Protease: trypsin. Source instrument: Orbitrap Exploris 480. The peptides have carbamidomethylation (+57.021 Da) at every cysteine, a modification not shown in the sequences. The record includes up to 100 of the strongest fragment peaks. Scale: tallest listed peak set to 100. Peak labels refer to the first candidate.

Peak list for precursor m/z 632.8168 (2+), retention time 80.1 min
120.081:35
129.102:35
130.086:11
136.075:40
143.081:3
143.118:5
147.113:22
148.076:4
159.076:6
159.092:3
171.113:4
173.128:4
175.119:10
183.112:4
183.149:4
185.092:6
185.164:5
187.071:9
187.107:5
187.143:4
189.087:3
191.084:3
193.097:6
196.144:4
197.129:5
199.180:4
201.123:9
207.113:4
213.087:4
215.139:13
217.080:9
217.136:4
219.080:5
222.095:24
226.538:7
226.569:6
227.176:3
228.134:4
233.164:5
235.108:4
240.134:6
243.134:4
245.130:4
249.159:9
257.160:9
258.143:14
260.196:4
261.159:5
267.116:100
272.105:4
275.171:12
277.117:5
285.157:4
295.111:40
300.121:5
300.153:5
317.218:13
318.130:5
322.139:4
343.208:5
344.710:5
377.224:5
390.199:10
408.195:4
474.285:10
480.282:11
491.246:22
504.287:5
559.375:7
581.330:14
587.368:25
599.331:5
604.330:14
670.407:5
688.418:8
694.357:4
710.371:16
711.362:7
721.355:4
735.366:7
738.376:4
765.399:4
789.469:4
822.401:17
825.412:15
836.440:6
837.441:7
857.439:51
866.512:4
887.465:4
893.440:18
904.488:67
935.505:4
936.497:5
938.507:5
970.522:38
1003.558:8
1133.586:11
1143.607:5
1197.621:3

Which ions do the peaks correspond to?
120.08 (F immonium) | 129.10 (y1-H2O+) | 130.09 (y1-NH3+) | 136.08 (Y immonium) | 147.11 (y1+) | 260.20 (y2+) | 267.12 (a2+) | 295.11 (b2+) | 317.22 (y3+) | 322.14 (int TYG) | 408.20 (b3+) | 480.28 (y4+) | 581.33 (y5+) | 710.37 (y6+) | 857.44 (y7+) | 970.52 (y8+) | 1133.59 (y9+)

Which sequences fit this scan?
{"MYIFETYGLK": 0.99}
Probable second peptide in the scan: RIFGITTDVASMITDQK/3 at m/z 632.67, with 275.17 (y2+) | 390.20 (y3+) | 474.29 (b4+) | 491.25 (y4+) | 587.37 (b5+) | 604.33 (y5+) | 688.42 (b6+) | 735.37 (y6+) | 822.40 (y7+) | 893.44 (y8+) | 904.49 (b8+) | 1003.56 (b9+)